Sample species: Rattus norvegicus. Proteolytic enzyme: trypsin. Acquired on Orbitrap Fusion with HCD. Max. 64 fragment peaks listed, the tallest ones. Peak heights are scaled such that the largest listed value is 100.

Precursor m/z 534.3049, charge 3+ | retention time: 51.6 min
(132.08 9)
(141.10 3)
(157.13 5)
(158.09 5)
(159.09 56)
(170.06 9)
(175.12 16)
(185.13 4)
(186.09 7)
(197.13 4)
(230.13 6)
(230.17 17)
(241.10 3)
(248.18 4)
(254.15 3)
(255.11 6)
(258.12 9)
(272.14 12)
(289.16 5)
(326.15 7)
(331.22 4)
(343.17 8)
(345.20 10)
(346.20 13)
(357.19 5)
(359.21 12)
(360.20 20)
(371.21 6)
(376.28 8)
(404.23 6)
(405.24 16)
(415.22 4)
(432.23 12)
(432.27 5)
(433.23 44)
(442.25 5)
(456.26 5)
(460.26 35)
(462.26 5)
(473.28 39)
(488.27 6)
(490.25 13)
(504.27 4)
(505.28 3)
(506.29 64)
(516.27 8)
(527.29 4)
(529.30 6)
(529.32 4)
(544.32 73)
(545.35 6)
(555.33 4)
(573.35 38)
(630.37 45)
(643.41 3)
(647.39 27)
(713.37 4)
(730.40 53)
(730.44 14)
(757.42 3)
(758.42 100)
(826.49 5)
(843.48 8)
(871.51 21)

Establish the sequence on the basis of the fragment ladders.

The precursor at m/z 534.3049 with charge 3+ has a neutral mass of 1599.893 Da.

y-ion ladder, read starting at the C-terminus, from H2O plus a proton (19.018):
y1 175.12: +156.10 = R
y2 289.16: +114.04 = N
y3 360.20: +71.04 = A
y4 473.28: +113.08 = L/I
y5 544.32: +71.04 = A
y6 730.40: +186.08 = W
y7 843.48: +113.08 = L/I
Between the last y ion and the whole peptide (MH+): 757.42 = an unread stretch

b series | from N-terminus | start H+ (1.007):
b1 359.21: +358.20 = E with the terminal +229.16
b2 460.26: +101.05 = T
b3 573.35: +113.09 = L/I
b4 630.37: +57.02 = G
b5 758.42: +128.05 = Q
b6 871.51: +113.09 = L/I

The matching sequence is [+229.1629]-ETLGQIWALANR, which has a calculated mass of 1599.894 Da. Note that the steps do not separate L from I.

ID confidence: confident
Fragment ions: y1 = 175.12, y2 = 289.16, y3 = 360.20, y4 = 473.28, y5 = 544.32, y6 = 730.40, y7 = 843.48, b1 = 359.21, b2 = 460.26, b3 = 573.35, b4 = 630.37, b5 = 758.42, b6 = 871.51, y1-NH3 = 158.09, y2-NH3 = 272.14, y3-NH3 = 343.17, y4-NH3 = 456.26, y5-NH3 = 527.29, y6-NH3 = 713.37, y6-NH3++ = 357.19, b2-H2O = 442.25, b3-H2O = 555.33, a1 = 331.22, a2 = 432.27, a3 = 545.35, internal AL-CO = 157.13, internal AL = 185.13, internal GQ = 186.09, internal WA-CO = 230.13, internal WA = 258.12, internal IWA = 371.21, imm. W = 159.09, tag ion = 230.17